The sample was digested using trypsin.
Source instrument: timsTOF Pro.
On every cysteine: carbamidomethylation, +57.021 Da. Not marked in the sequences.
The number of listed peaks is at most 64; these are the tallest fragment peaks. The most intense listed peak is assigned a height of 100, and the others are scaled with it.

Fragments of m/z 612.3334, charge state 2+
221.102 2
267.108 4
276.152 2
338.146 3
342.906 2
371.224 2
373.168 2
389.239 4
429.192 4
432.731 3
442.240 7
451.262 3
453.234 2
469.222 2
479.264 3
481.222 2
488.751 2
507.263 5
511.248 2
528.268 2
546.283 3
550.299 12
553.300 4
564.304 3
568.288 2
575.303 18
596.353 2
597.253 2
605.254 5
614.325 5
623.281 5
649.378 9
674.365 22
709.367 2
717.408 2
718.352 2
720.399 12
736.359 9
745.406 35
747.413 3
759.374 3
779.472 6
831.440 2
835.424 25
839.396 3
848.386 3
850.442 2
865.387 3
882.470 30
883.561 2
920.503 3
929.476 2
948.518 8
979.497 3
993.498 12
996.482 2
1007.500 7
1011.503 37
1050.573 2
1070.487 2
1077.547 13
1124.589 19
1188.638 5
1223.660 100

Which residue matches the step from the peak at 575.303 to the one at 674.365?
The step is 99.062; valine (V) has residue mass 99.068 and matches it.

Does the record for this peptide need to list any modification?
The answer is no.

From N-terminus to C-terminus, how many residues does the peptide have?
11 residues in total.

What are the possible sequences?
VIEHAVADLEK, very high

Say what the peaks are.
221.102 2 unassigned
267.108 4 int EH
276.152 2 y2
338.146 3 int EHA
342.906 2 unassigned
371.224 2 y3-H2O
373.168 2 unassigned
389.239 4 y3
429.192 4 unassigned
432.731 3 y8-H2O++
442.240 7 unassigned
451.262 3 a4
453.234 2 unassigned
469.222 2 unassigned
479.264 3 b4
481.222 2 unassigned
488.751 2 unassigned
507.263 5 unassigned
511.248 2 unassigned
528.268 2 unassigned
546.283 3 unassigned
550.299 12 b5
553.300 4 unassigned
564.304 3 unassigned
568.288 2 unassigned
575.303 18 y5
596.353 2 unassigned
597.253 2 unassigned
605.254 5 unassigned
614.325 5 unassigned
623.281 5 unassigned
649.378 9 b6
674.365 22 y6
709.367 2 unassigned
717.408 2 unassigned
718.352 2 unassigned
720.399 12 b7
736.359 9 unassigned
745.406 35 y7
747.413 3 unassigned
759.374 3 unassigned
779.472 6 unassigned
831.440 2 unassigned
835.424 25 b8
839.396 3 unassigned
848.386 3 unassigned
850.442 2 unassigned
865.387 3 unassigned
882.470 30 y8
883.561 2 unassigned
920.503 3 unassigned
929.476 2 unassigned
948.518 8 b9
979.497 3 unassigned
993.498 12 y9-H2O
996.482 2 unassigned
1007.500 7 unassigned
1011.503 37 y9
1050.573 2 unassigned
1070.487 2 unassigned
1077.547 13 b10
1124.589 19 y10
1188.638 5 unassigned
1223.660 100 prec